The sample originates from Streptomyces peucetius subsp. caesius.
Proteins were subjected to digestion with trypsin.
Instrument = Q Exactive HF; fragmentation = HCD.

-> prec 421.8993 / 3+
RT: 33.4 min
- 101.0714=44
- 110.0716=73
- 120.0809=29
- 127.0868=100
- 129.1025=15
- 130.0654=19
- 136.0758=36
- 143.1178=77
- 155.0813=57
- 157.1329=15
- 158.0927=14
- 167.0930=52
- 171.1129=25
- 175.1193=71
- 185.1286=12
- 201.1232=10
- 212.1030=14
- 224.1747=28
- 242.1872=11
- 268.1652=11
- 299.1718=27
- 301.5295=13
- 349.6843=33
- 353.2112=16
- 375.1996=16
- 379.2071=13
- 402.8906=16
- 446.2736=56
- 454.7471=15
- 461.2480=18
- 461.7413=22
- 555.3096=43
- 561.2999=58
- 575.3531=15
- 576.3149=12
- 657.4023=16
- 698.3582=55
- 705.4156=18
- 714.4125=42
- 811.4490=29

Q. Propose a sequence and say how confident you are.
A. GPGLQLHDSLAR
How sure: 99%
Runners-up: n/a

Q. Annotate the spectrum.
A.
  175.1193 y1
  446.2736 y4
  561.2999 y5
  698.3582 y6
  349.6843 y6 2+
  811.4490 y7
  555.3096 y10 2+
  402.8906 y11 3+
  155.0813 b2
  212.1030 b3
  158.0927 y1-NH3
  461.2480 y8-H2O 2+
  461.7413 y8-NH3 2+
  127.0868 a2
  143.1178 internal GL-CO
  157.1329 internal LA-CO
  171.1129 internal GL
  185.1286 internal LA
  201.1232 internal SL
  268.1652 internal PGL
  299.1718 internal GLQ
  379.2071 internal QLH
  101.0714 imm(Q)
  110.0716 imm(H)